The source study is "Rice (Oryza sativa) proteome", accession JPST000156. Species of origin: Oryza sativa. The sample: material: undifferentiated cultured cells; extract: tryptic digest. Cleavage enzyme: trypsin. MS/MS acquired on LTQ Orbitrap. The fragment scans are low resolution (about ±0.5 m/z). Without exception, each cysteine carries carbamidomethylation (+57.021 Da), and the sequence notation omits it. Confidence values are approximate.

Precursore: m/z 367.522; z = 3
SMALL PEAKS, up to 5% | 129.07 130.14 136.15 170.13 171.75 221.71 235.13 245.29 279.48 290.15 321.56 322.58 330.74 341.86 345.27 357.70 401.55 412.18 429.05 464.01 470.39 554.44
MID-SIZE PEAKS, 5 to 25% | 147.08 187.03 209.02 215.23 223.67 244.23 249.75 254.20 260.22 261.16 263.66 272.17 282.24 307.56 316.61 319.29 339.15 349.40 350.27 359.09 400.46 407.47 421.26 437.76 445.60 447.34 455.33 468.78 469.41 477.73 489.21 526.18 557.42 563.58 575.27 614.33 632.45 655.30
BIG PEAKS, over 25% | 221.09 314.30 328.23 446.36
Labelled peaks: y1 147.08 | y2 260.22 | y3 446.36 | y3++ 223.67 | y4 575.27 | y5 632.45 | b2 209.02 | b4++ 235.13 | b5 526.18 | b5++ 263.66 | b6 655.30 | b6++ 328.23 | b7++ 421.26 | b8++ 477.73 | Y immonium 136.15 | y3 iso1 447.34
Best hit: AHPYGEWLK (near certain)
Matched intensity: 46% | Cleavages seen: 6 of 8 | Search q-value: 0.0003 | Precursor neutral mass: 1099.544 Da